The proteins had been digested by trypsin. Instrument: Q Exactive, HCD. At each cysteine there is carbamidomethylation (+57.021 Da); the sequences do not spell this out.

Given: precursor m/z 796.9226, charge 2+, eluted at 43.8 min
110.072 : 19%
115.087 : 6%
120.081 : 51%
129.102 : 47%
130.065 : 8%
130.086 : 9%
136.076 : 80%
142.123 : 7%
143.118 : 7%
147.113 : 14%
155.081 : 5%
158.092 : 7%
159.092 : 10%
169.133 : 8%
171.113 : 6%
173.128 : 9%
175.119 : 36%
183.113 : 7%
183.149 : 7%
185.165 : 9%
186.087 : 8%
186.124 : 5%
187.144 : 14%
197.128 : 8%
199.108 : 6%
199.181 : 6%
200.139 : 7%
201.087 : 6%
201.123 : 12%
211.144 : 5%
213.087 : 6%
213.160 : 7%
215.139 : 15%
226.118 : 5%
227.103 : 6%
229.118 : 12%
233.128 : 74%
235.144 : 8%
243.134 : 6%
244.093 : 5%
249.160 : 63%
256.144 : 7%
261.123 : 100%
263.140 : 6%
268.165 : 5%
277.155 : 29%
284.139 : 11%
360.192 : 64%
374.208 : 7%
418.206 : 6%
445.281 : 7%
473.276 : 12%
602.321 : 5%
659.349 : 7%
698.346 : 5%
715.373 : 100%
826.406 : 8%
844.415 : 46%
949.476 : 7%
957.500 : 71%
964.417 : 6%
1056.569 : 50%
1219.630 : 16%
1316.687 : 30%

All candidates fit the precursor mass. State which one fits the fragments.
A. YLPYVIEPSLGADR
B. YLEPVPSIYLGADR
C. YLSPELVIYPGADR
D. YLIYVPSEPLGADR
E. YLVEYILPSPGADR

A (YLPYVIEPSLGADR). Count the b and y ions that match: 10 for A, 5 for B, 4 for C, 5 for D and 4 for E.

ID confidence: 0.99
Peaks accounted for:
| m/z | ion |
|---|---|
| 261.123 | int(PY) |
| 715.373 | y7 |
| 136.076 | imm(Y) |
| 233.128 | int(PY-CO) |
| 957.500 | y9 |
| 360.192 | int(PYV) |
| 249.160 | a2 |
| 1056.569 | y10 |
| 844.415 | y8 |
| 175.119 | y1 |
| 1316.687 | y12 |
| 277.155 | b2 |
| 1219.630 | y11 |
| 215.139 | int(IE-CO) |
| 201.123 | int(SL) |
| 473.276 | int(LPYV) |
| 173.128 | int(SL-CO) |
| 185.165 | int(VI-CO) |
| 826.406 | y8-H2O |
| 235.144 | int(YV-CO) |
| 158.092 | y1-NH3 |
| 213.160 | int(VI) |
| 183.113 | int(SL-H2O) |
| 143.118 | int(LG-CO) |
| 183.149 | int(LP-CO) |
| 374.208 | b3 |
| 243.134 | int(IE) |
| 199.108 | int(EP-CO) |
| 171.113 | int(LG) |
| 263.140 | int(YV) |
| 418.206 | y4 |
| 227.103 | int(EP) |
| 211.144 | int(LP) |
| 244.093 | int(GAD) |
| 602.321 | int(PYVIE) |
| 698.346 | y7-NH3 |